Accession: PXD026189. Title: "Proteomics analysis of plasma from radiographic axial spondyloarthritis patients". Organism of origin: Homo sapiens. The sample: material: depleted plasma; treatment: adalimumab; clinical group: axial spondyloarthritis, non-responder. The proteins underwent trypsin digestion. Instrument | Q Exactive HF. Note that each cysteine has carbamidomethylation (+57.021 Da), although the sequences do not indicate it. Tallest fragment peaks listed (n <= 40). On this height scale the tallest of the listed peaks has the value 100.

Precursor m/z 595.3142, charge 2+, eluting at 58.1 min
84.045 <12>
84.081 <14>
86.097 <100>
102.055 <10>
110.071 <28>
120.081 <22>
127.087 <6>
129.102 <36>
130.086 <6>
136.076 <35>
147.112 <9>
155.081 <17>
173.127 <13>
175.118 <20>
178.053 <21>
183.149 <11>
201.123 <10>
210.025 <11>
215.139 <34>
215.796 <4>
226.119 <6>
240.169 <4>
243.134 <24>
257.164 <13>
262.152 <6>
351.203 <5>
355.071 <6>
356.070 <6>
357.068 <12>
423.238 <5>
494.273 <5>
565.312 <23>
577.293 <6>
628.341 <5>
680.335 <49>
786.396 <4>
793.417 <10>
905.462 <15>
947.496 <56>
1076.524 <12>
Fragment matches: 175.12 = y1 +R, 423.24 = y3 +FT, 494.27 = y4 +A, 565.31 = y5 +A, 680.34 = y6 +D, 793.42 = y7 +I, 947.50 = y9 +GP, 1076.52 = y10 +E, 243.13 = b2 +IE, 215.14 = a2, 127.09 = internal GP-28, 155.08 = internal GP, 84.05 = E-18 immonium, 86.10 = L/I immonium, 102.06 = E immonium, 120.08 = F immonium
Proposed sequence: IEGPIDAAFTR - high
Modified residues: none; Elemental formula: C53H84N14O17; Calculated monoisotopic mass: 1188.6139 Da; Precursor mass error: -0.0 ppm; Cleavages seen: 8 of 10; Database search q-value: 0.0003; Organism: Homo sapiens; Observed mass: 1188.614 Da; Specificity: one end was not made by the enzyme; Residues the ladder does not order: G3-P4, F9-T10